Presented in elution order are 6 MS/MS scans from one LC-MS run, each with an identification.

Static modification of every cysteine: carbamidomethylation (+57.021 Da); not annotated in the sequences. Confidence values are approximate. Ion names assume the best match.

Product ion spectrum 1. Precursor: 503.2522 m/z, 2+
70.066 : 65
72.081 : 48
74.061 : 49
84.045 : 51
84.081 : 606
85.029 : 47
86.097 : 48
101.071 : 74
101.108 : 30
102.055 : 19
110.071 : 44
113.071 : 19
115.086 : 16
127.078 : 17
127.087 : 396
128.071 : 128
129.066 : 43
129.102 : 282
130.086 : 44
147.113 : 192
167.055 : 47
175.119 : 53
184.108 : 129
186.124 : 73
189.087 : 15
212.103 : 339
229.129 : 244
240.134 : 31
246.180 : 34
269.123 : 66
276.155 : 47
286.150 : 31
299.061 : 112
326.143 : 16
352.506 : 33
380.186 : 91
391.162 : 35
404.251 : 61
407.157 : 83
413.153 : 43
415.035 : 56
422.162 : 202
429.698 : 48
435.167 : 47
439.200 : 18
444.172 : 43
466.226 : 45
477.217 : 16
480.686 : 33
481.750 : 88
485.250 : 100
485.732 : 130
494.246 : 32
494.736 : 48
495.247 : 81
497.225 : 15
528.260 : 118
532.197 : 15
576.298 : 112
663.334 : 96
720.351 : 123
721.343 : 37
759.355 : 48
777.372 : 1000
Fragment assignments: {"y1": 147.11, "y2": 246.18, "y4": 404.25, "y6": 576.30, "y7": 663.33, "y8": 720.35, "y9": 777.37, "b2": 229.13, "b3": 286.15, "y1-H2O": 129.10, "y1-NH3": 130.09, "y9-H2O": 759.36, "y9-H2O^2+": 380.19, "b2-NH3": 212.10, "b3-NH3": 269.12, "b4-NH3": 326.14, "p-H2O^2+": 494.25, "p-NH3^2+": 494.74, "int(KG)": 186.12, "imm V": 72.08, "imm K-NH3": 84.08, "imm K": 101.11}
Likeliest peptide: (carb)-GKGGSGDSAVK [firm]

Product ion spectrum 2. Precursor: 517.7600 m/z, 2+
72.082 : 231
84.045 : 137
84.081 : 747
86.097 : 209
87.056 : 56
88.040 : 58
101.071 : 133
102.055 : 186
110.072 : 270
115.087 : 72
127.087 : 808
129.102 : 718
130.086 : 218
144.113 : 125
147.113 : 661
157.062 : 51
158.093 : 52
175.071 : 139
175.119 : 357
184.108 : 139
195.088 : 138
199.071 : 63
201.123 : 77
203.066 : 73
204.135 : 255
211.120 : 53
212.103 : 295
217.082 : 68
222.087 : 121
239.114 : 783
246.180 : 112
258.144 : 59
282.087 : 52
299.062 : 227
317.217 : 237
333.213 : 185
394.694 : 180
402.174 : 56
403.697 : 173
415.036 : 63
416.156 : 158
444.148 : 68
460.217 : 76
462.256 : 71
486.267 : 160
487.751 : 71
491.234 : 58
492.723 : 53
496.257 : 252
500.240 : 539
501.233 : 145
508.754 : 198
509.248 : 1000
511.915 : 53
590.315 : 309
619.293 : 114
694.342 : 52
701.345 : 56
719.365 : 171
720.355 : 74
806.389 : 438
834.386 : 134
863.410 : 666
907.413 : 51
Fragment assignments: {"y1": 147.11, "y2": 246.18, "y3": 333.21, "y4": 462.26, "y5": 590.32, "y7": 806.39, "y7^2+": 403.70, "y8": 863.41, "y1-H2O": 129.10, "y1-NH3": 130.09, "y6-H2O": 701.35, "y7-H2O^2+": 394.69, "b2-H2O": 211.12, "b2-NH3": 212.10, "a1": 144.11, "p-H2O^2+": 508.75, "p-NH3^2+": 509.25, "imm V": 72.08, "imm E-H2O": 84.05, "imm K-NH3": 84.08, "imm Q": 101.07, "imm E": 102.06}
Likeliest peptide: (carb)-KGSEQESVK [firm]

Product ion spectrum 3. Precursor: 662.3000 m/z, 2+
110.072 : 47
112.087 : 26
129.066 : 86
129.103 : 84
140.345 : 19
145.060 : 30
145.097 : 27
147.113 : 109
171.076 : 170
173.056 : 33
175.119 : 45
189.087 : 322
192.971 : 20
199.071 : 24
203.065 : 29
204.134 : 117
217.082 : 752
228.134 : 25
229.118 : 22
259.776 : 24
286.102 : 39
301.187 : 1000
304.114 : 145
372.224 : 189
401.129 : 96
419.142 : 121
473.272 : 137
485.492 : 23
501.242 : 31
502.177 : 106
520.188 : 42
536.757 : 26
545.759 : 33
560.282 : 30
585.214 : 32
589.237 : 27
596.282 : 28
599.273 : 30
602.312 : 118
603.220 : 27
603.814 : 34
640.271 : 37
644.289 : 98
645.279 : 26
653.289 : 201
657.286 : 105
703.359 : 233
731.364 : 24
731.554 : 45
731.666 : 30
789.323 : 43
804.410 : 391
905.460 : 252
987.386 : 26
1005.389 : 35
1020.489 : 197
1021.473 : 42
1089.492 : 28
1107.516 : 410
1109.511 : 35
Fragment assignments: {"y1": 147.11, "y2": 204.13, "y3": 301.19, "y4": 372.22, "y5": 473.27, "y6": 602.31, "y7": 703.36, "y8": 804.41, "y9": 905.46, "y10": 1020.49, "y11": 1107.52, "b2": 217.08, "b3": 304.11, "b4": 419.14, "b5": 520.19, "y1-H2O": 129.10, "b2-H2O": 199.07, "b3-H2O": 286.10, "b4-H2O": 401.13, "b5-H2O": 502.18, "b6-H2O": 603.22, "a2": 189.09, "p-H2O^2+": 653.29, "int(DS)": 203.07}
Likeliest peptide: TDSDTTTETAPGK [firm]

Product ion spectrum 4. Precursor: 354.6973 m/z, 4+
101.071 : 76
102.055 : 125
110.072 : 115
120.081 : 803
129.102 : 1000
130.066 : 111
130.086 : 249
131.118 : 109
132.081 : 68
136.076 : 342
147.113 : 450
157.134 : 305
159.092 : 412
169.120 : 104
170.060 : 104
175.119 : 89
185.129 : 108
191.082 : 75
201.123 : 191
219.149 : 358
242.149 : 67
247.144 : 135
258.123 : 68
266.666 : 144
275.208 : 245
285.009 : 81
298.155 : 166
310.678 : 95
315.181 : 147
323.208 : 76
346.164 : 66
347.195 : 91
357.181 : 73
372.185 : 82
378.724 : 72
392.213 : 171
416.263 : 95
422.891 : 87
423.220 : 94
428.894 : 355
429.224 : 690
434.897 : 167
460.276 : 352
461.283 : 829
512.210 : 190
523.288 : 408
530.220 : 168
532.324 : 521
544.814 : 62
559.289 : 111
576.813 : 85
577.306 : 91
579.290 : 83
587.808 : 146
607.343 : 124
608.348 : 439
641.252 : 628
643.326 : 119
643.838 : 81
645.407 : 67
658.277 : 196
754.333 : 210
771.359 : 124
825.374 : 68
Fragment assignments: {"y1": 147.11, "y2": 275.21, "y3": 461.28, "y4": 532.32, "y4^2+": 266.67, "y5": 645.41, "y5^2+": 323.21, "y8^2+": 523.29, "y9^2+": 587.81, "y9^3+": 392.21, "y10^3+": 434.90, "b2": 242.15, "b6": 771.36, "y1-H2O": 129.10, "y1-NH3": 130.09, "y6-H2O^2+": 378.72, "y10-NH3^2+": 643.33, "b6-NH3": 754.33, "int(ERDE)": 530.22, "imm Q": 101.07, "imm E": 102.06, "imm W": 159.09}
Likeliest peptide: IQERDELAWKK [firm]

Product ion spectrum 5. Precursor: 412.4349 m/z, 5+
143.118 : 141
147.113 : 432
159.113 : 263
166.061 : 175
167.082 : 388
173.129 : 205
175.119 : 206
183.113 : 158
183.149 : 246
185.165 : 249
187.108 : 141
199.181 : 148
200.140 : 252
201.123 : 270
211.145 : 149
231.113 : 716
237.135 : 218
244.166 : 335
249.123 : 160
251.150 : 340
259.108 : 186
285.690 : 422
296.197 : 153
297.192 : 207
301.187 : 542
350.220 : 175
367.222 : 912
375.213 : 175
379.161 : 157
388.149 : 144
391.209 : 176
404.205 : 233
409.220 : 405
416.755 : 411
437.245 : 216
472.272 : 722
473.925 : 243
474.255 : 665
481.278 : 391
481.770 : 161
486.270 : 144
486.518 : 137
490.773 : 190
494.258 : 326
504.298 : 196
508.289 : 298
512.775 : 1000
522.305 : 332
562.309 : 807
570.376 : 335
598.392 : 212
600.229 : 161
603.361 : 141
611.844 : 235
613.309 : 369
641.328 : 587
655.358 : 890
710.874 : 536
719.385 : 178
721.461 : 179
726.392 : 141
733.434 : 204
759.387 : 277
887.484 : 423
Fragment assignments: {"y1": 147.11, "y2": 244.17, "y3": 301.19, "y7": 759.39, "y8": 887.48, "y9^2+": 512.78, "y10^2+": 562.31, "y11^2+": 611.84, "y12^2+": 655.36, "y12^3+": 437.25, "y13^2+": 719.39, "b3": 350.22, "b5": 508.29, "y13-NH3^2+": 710.87, "b6-H2O": 603.36, "a2": 185.17, "int(LHAS)": 409.22}
Likeliest peptide: VLHASLQSVVHKEESLGPK [firm]

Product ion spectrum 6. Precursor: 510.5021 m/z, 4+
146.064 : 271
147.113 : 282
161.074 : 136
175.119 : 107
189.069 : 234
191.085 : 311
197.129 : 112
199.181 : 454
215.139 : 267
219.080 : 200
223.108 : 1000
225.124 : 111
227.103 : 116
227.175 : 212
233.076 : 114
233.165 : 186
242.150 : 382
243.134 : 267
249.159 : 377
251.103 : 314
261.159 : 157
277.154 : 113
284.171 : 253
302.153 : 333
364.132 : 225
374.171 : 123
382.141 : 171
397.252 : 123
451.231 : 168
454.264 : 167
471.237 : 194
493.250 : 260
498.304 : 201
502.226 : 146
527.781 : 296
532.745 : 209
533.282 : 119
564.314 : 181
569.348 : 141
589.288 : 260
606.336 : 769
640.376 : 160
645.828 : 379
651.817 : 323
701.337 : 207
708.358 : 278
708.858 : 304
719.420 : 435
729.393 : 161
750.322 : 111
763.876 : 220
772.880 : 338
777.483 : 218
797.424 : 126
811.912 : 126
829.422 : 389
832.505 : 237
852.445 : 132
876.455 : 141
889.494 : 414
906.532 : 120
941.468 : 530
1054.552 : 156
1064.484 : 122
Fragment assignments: {"y1": 147.11, "y2": 284.17, "y3": 397.25, "y4": 498.30, "y7": 889.49, "y10^2+": 651.82, "y11^2+": 708.36, "y12^2+": 772.88, "y13^2+": 829.42, "b2": 219.08, "b3": 382.14, "y12-H2O^2+": 763.88, "y13-CH4SO^2+": 797.42, "b3-H2O": 364.13, "a2": 191.09, "y11^2+ isotope": 708.86}
Likeliest peptide: MSYLELM(ox)EHPFFTLHK [firm]

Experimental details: Derived from Homo sapiens. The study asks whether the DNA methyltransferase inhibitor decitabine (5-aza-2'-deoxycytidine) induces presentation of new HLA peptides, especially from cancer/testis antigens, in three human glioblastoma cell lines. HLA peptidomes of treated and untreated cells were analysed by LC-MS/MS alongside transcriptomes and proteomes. Conditions of this sample: material: glioblastoma cell line cells. Fragmentation mode: HCD.